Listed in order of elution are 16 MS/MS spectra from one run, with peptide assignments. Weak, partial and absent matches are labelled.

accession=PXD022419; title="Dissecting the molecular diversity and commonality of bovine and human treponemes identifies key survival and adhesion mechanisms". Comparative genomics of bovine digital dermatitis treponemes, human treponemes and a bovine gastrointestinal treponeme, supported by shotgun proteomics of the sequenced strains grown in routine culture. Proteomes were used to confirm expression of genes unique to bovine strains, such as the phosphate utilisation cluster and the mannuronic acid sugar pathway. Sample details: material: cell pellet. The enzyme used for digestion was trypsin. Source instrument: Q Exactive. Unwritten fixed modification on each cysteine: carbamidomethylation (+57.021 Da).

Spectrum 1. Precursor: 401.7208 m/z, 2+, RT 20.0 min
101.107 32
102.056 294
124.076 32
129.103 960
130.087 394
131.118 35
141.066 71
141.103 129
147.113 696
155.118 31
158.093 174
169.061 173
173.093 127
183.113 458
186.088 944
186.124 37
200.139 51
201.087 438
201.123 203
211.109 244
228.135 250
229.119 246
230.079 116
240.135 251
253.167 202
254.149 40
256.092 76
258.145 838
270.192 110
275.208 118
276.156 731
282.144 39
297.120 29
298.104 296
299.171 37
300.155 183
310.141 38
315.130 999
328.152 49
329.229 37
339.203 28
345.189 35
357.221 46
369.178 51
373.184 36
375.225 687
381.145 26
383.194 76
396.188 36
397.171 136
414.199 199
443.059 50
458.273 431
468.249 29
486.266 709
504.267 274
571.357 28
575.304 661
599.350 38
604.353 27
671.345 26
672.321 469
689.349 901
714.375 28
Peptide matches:
#1 INAEVEK (very strong)
PTMs: none
Precursor mass error: +4.7 ppm
Intensity explained: 73%
Protein: Extracellular solute-binding protein (HMPREF9195_01649, A0AA87TEN7)
Measured neutral mass: 801.427 Da
Fragment assignments:
101.107 32 imm K
102.056 294 imm E
124.076 32 ?
129.103 960 y1-18
130.087 394 y1-17
131.118 35 ?
141.066 71 ?
141.103 129 ?
147.113 696 y1
155.118 31 ?
158.093 174 internal-NA-28
169.061 173 ?
173.093 127 internal-AE-28
183.113 458 ?
186.088 944 internal-NA
186.124 37 ?
200.139 51 a2
201.087 438 internal-AE
201.123 203 internal-EV-28
211.109 244 b2-17
228.135 250 b2
229.119 246 internal-EV
230.079 116 ?
240.135 251 ?
253.167 202 ?
254.149 40 ?
256.092 76 ?
258.145 838 y2-18
270.192 110 ?
275.208 118 ?
276.156 731 y2
282.144 39 b3-17
297.120 29 internal-NAE-18
298.104 296 ?
299.171 37 b3
300.155 183 internal-AEV
310.141 38 ?
315.130 999 internal-NAE
328.152 49 ?
329.229 37 ?
339.203 28 ?
345.189 35 ?
357.221 46 ?
369.178 51 ?
373.184 36 ?
375.225 687 y3
381.145 26 ?
383.194 76 ?
396.188 36 ?
397.171 136 ?
414.199 199 internal-NAEV
443.059 50 ?
458.273 431 ?
468.249 29 ?
486.266 709 ?
504.267 274 y4
571.357 28 ?
575.304 661 y5
599.350 38 ?
604.353 27 ?
671.345 26 ?
672.321 469 y6-17
689.349 901 y6
714.375 28 ?

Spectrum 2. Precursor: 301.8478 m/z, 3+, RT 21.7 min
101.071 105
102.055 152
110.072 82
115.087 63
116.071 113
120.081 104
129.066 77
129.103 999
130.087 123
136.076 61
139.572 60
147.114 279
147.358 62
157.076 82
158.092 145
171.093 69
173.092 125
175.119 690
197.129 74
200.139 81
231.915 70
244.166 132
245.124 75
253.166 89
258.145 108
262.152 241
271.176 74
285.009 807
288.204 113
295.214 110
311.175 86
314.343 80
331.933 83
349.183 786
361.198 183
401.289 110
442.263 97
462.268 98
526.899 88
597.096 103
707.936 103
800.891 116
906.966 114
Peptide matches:
#1 AKIELSSR (strong)
PTMs: none
Precursor mass error: +3.4 ppm
Intensity explained: 33%
Measured neutral mass: 902.522 Da
Fragment assignments:
101.071 105 ?
102.055 152 imm E
110.072 82 ?
115.087 63 ?
116.071 113 ?
120.081 104 ?
129.066 77 ?
129.103 999 ?
130.087 123 ?
136.076 61 ?
139.572 60 ?
147.114 279 ?
147.358 62 ?
157.076 82 ?
158.092 145 y1-17
171.093 69 ?
173.092 125 ?
175.119 690 y1
197.129 74 ?
200.139 81 b2
231.915 70 ?
244.166 132 ?
245.124 75 y2-17
253.166 89 ?
258.145 108 ?
262.152 241 y2
271.176 74 ?
285.009 807 ?
288.204 113 ?
295.214 110 b3-18
311.175 86 ?
314.343 80 ?
331.933 83 ?
349.183 786 y3
361.198 183 ?
401.289 110 ?
442.263 97 b4
462.268 98 y4
526.899 88 ?
597.096 103 ?
707.936 103 ?
800.891 116 ?
906.966 114 ?

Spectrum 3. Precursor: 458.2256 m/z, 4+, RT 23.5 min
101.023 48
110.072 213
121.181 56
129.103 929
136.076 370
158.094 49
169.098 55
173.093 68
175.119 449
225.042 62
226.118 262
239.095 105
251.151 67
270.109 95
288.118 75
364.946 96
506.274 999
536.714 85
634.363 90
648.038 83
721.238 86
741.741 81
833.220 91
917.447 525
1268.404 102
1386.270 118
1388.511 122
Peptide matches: no peptide assigned
Measured neutral mass: 1828.873 Da

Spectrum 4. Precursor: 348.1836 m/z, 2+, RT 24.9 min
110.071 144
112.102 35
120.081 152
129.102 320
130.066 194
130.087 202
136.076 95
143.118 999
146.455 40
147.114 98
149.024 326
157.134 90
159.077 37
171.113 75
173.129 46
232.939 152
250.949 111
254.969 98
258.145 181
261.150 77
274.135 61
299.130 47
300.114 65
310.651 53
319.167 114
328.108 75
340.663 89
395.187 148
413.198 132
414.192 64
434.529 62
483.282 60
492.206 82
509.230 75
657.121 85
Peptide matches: no confident match
Measured neutral mass: 694.353 Da

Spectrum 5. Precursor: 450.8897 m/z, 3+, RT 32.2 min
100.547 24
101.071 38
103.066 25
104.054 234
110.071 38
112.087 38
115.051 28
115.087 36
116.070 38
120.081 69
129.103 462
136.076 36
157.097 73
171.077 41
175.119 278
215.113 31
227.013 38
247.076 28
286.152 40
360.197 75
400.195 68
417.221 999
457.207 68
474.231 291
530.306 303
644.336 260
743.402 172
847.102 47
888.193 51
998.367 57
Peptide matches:
#1 VKDMDTMIGGQR (strong)
PTMs: none
Precursor mass error: +3.0 ppm
Intensity explained: 55%
Protein: Polymorphic outer membrane protein (HMPREF9195_01609, A0AA87NLF8)
Measured neutral mass: 1349.647 Da
Fragment assignments:
100.547 24 ?
101.071 38 imm Q
103.066 25 ?
104.054 234 imm M
110.071 38 ?
112.087 38 imm R-17
115.051 28 internal-GG
115.087 36 ?
116.070 38 ?
120.081 69 ?
129.103 462 ?
136.076 36 ?
157.097 73 ?
171.077 41 ?
175.119 278 y1
215.113 31 ?
227.013 38 ?
247.076 28 internal-DM
286.152 40 y2-17
360.197 75 y3
400.195 68 y4-17
417.221 999 y4
457.207 68 b4-17
474.231 291 ?
530.306 303 y5
644.336 260 ?
743.402 172 ?
847.102 47 ?
888.193 51 ?
998.367 57 ?

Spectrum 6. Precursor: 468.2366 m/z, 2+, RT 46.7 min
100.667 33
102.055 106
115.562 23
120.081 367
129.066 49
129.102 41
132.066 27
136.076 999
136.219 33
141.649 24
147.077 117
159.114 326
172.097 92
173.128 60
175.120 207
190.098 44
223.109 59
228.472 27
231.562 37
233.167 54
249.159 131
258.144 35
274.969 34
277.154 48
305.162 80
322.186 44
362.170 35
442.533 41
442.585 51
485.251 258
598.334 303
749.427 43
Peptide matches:
#1 SSYLYFR (moderate)
Measured neutral mass: 934.459 Da
Fragment assignments:
100.667 33 ?
102.055 106 ?
115.562 23 ?
120.081 367 imm F
129.066 49 ?
129.102 41 ?
132.066 27 ?
136.076 999 imm Y
136.219 33 ?
141.649 24 ?
147.077 117 a2
159.114 326 ?
172.097 92 ?
173.128 60 ?
175.120 207 y1
190.098 44 ?
223.109 59 ?
228.472 27 ?
231.562 37 ?
233.167 54 ?
249.159 131 internal-YL-28
258.144 35 ?
274.969 34 ?
277.154 48 internal-YL
305.162 80 y2-17
322.186 44 y2
362.170 35 ?
442.533 41 ?
442.585 51 ?
485.251 258 y3
598.334 303 y4
749.427 43 ?

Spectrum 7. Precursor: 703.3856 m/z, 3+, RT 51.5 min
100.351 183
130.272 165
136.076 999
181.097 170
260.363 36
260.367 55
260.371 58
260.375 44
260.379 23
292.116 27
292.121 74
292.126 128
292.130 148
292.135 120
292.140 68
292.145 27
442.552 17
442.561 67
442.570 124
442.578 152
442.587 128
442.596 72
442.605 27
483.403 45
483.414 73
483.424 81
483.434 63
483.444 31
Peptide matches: no peptide assigned
Measured neutral mass: 2107.135 Da

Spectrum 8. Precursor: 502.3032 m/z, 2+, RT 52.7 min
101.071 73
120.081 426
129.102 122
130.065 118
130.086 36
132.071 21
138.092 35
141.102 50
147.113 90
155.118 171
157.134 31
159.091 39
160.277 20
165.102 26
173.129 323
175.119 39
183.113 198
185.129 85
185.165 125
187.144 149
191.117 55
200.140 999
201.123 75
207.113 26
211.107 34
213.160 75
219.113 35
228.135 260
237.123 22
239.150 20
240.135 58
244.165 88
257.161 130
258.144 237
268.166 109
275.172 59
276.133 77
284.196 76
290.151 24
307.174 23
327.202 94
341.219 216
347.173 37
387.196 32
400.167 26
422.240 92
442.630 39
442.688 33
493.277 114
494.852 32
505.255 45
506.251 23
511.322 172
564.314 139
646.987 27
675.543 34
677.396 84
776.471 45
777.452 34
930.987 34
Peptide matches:
#1 NILGISMKK (very weak)
Measured neutral mass: 1002.592 Da
Fragment assignments:
101.071 73 ?
120.081 426 ?
129.102 122 y1-18
130.065 118 ?
130.086 36 y1-17
132.071 21 ?
138.092 35 ?
141.102 50 ?
147.113 90 y1
155.118 171 ?
157.134 31 ?
159.091 39 ?
160.277 20 ?
165.102 26 ?
173.129 323 ?
175.119 39 ?
183.113 198 ?
185.129 85 ?
185.165 125 ?
187.144 149 ?
191.117 55 ?
200.140 999 a2
201.123 75 ?
207.113 26 ?
211.107 34 b2-17
213.160 75 ?
219.113 35 ?
228.135 260 b2
237.123 22 ?
239.150 20 ?
240.135 58 internal-GIS-18
244.165 88 ?
257.161 130 ?
258.144 237 internal-GIS
268.166 109 ?
275.172 59 ?
276.133 77 ?
284.196 76 internal-ILG
290.151 24 ?
307.174 23 ?
327.202 94 ?
341.219 216 b3
347.173 37 internal-SMK
387.196 32 ?
400.167 26 ?
422.240 92 ?
442.630 39 ?
442.688 33 ?
493.277 114 y4
494.852 32 ?
505.255 45 ?
506.251 23 ?
511.322 172 b5
564.314 139 ?
646.987 27 ?
675.543 34 ?
677.396 84 ?
776.471 45 y7
777.452 34 ?
930.987 34 ?

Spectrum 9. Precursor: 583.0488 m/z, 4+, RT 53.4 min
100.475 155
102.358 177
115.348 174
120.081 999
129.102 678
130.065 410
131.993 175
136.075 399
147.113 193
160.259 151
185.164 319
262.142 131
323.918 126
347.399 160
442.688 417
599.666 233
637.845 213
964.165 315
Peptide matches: not identified
Measured neutral mass: 2328.166 Da

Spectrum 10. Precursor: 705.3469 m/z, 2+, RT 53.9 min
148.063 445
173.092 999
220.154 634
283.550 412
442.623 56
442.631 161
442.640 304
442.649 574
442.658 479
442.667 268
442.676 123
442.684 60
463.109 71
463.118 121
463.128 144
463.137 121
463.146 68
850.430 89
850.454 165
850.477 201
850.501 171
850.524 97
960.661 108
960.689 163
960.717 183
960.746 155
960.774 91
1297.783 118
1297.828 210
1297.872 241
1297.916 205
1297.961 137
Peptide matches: no confident match
Measured neutral mass: 1408.679 Da

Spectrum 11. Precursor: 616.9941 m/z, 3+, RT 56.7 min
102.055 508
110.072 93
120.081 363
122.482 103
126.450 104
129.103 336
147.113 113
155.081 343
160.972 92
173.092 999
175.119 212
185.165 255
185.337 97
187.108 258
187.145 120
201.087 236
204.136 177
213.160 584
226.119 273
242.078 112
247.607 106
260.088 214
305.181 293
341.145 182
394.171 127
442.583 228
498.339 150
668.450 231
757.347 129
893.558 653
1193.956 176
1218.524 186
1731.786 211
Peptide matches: not identified
Measured neutral mass: 1847.960 Da

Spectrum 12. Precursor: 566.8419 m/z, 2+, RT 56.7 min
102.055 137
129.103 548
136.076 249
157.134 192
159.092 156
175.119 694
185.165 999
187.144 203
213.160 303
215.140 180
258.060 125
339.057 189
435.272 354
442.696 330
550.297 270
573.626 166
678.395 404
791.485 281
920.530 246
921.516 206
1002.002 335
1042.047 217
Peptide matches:
#1 VIELKDFLR (moderate)
#2 LVELKDFLR (very weak)
Measured neutral mass: 1131.669 Da
Fragment assignments for the first candidate:
102.055 137 imm E
129.103 548 ?
136.076 249 ?
157.134 192 ?
159.092 156 ?
175.119 694 y1
185.165 999 a2
187.144 203 ?
213.160 303 b2
215.140 180 ?
258.060 125 ?
339.057 189 ?
435.272 354 y3
442.696 330 ?
550.297 270 y4
573.626 166 ?
678.395 404 y5
791.485 281 y6
920.530 246 y7
921.516 206 ?
1002.002 335 ?
1042.047 217 ?

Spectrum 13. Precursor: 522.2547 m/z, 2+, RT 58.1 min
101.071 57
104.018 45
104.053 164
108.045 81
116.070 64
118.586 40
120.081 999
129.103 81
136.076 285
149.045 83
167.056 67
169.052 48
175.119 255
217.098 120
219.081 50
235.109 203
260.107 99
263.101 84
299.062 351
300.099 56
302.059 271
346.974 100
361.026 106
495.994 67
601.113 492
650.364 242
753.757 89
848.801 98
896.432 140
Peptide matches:
#1 FDMQFSLR (moderate)
Measured neutral mass: 1042.495 Da
Fragment assignments:
101.071 57 imm Q
104.018 45 ?
104.053 164 imm M
108.045 81 ?
116.070 64 ?
118.586 40 ?
120.081 999 imm F
129.103 81 ?
136.076 285 ?
149.045 83 ?
167.056 67 ?
169.052 48 ?
175.119 255 y1
217.098 120 ?
219.081 50 ?
235.109 203 a2
260.107 99 internal-MQ
263.101 84 b2
299.062 351 ?
300.099 56 ?
302.059 271 ?
346.974 100 ?
361.026 106 ?
495.994 67 ?
601.113 492 ?
650.364 242 y5
753.757 89 ?
848.801 98 ?
896.432 140 y7

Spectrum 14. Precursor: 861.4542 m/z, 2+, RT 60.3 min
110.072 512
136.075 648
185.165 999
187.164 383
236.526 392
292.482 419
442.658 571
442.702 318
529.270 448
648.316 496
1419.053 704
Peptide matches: unidentified
Measured neutral mass: 1720.894 Da

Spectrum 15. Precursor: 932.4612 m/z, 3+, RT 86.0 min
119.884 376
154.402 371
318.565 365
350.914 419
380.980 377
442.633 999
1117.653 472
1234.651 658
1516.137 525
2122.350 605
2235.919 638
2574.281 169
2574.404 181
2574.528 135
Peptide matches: none found
Measured neutral mass: 2794.362 Da

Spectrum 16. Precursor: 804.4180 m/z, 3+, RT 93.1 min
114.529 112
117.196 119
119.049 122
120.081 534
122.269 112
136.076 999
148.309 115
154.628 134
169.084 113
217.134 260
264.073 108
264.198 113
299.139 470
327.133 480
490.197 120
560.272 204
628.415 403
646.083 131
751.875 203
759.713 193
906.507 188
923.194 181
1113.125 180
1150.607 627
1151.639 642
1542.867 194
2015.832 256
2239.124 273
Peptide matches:
#1 YYYLPSLFDVPFYDGGLILR (strong)
PTMs: none
Precursor mass error: +3.0 ppm
Intensity explained: 45%
Protein: Extracellular solute-binding protein (HMPREF9195_01649, A0AA87TEN7)
Measured neutral mass: 2410.232 Da
Fragment assignments:
114.529 112 ?
117.196 119 ?
119.049 122 ?
120.081 534 imm F
122.269 112 ?
136.076 999 imm Y
148.309 115 ?
154.628 134 ?
169.084 113 ?
217.134 260 ?
264.073 108 ?
264.198 113 ?
299.139 470 a2
327.133 480 b2
490.197 120 b3
560.272 204 internal-PSLFD
628.415 403 y6
646.083 131 ?
751.875 203 ?
759.713 193 ?
906.507 188 y8
923.194 181 ?
1113.125 180 ?
1150.607 627 ?
1151.639 642 ?
1542.867 194 ?
2015.832 256 ?
2239.124 273 ?